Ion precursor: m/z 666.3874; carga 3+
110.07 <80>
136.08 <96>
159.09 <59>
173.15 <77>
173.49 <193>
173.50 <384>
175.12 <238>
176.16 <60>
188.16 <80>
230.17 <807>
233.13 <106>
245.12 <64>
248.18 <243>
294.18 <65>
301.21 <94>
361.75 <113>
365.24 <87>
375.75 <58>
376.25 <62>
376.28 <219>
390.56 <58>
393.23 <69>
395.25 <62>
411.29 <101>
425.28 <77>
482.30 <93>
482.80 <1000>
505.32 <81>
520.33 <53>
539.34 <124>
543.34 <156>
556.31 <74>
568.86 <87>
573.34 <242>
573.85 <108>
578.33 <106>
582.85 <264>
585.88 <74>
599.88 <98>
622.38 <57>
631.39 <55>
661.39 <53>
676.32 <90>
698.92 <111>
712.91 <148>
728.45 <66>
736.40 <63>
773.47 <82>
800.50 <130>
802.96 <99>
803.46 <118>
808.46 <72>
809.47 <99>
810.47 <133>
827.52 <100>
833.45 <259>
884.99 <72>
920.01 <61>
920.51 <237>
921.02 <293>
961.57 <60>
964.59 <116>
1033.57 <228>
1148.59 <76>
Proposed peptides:
#1 [+229.1629]-YK[+229.1629]VDLSPYPTISR [99%]
Modifications: a TMT 6/10/11-plex tag on the N-terminus and a TMT 6/10/11-plex tag on K2
Molecular formula: C87[13C]8H151N19[15N]2O25
Share of listed intensity explained: 50%
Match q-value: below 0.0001
Residues whose order the peaks leave open: P9-S12
Identified fragments: 136.08: immonium Y, 175.12: y1, 230.17: cleaved tag, 245.12: y2-NH3, 365.24: a1, 375.75: b2 2+, 393.23: b1, 425.28: b3 2+, 482.80: b4 2+, 539.34: b5 2+, 556.31: y5-NH3, 573.34: y5, 573.85: b6-H2O 2+, 582.85: b6 2+, 622.38: b7-H2O 2+, 631.39: b7 2+, 712.91: b8 2+, 736.40: y6, 802.96: y12 2+, 803.46: y12 2+ iso1, 833.45: y7, 964.59: b4, 1033.57: y9, 1148.59: y10

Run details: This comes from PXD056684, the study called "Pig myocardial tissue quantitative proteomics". Taxonomy: Sus scrofa domesticus. Conditions of this sample: strain: Large White; material: myocardial tissue. Digestion: trypsin. MS/MS on Orbitrap Fusion, fragmentation by HCD.